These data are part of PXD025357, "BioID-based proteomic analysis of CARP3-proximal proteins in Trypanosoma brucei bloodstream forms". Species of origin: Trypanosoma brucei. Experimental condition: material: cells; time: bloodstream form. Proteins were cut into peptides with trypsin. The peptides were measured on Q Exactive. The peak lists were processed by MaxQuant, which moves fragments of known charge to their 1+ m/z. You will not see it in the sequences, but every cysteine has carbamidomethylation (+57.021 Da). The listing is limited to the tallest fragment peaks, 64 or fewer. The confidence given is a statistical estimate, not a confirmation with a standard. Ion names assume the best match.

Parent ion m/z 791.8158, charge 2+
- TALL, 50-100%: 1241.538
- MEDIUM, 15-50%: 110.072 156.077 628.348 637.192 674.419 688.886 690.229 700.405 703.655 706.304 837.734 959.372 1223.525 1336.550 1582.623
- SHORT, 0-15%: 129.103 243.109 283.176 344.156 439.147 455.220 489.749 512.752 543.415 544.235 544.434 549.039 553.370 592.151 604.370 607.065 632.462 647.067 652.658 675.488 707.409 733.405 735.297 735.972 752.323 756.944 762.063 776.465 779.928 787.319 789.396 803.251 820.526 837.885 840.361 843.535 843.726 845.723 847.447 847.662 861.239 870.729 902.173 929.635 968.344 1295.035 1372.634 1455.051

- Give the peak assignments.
  110.072,imm(H)
156.077,y1
243.109,y2
283.176,internal PGK
344.156,y3
439.147,b4
544.235,y11^2
787.319,y8
959.372,y10
1223.525,y13-18
1241.538,y13
1582.623,precursor

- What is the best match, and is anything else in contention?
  {"(-17.03)-QDDPGKGDGEAGETSH": "confident"}

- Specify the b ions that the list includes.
  b4.